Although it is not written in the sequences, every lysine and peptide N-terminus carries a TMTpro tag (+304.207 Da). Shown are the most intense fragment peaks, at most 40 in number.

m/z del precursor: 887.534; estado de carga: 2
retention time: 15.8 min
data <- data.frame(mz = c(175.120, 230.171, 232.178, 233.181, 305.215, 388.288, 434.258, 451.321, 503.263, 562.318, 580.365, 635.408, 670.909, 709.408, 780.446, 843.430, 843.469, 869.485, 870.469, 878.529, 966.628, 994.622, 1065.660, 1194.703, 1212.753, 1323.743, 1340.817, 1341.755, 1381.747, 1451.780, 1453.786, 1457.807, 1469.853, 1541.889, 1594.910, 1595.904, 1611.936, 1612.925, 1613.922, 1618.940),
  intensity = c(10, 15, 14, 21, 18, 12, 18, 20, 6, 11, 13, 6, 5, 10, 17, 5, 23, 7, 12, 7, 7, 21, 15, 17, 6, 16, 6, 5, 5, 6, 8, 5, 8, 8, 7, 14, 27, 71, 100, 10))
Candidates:
1. EQKAEEK (0.99)
Explained intensity: 34%
Cleavages seen: 6 of 6
Species: Mus musculus
Neutral mass: 1773.053 Da
Residues the ladder does not order: none
Labelled peaks:
305.215,cleaved tag
434.258,b1
451.321,y1
562.318,b2
580.365,y2
670.909,y6^2+
709.408,y3
780.446,y4
878.529,p-H2O^2+
966.628,a3
994.622,b3
1065.660,b4
1194.703,b5
1212.753,y5
1323.743,b6
1340.817,y6

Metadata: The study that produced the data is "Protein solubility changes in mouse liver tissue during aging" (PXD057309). Organism: Mus musculus. Sample details: run type: fraction series; material: liver; fraction: 31. Cleavage enzyme: trypsin. The instrument was Orbitrap Exploris 480, and the fragmentation method was HCD.